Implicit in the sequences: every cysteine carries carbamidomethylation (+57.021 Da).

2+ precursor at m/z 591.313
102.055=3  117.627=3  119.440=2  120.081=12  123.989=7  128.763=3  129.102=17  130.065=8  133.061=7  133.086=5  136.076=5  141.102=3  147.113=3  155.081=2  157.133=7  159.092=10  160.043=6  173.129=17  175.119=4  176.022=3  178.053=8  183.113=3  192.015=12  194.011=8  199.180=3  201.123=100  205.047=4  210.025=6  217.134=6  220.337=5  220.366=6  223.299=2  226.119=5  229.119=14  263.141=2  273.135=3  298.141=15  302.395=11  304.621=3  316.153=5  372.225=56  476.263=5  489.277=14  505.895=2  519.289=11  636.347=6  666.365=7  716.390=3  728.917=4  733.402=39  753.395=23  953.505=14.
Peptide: DISLSFFPGAK
Assignment confidence: 99%
PTMs: none
Monoisotopic mass: 1180.6128 Da
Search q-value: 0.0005
Measured neutral mass: 1180.611 Da
Order not fixed by the main ion series: D1-I2, P8-A10
Fragment annotation: 147.113: y1, 372.225: y4, 519.289: y5, 666.365: y6, 753.395: y7, 953.505: y9, 229.119: b2, 316.153: b3, 129.102: y1-H2O, 298.141: b3-H2O, 201.123: a2, 155.081: int. PG, 226.119: int. PGA, 120.081: imm. F

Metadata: Enzyme used for proteolysis: trypsin. The instrument was Orbitrap Fusion. Multiply charged fragments may be listed at their singly charged m/z, since the data were charge-deconvoluted.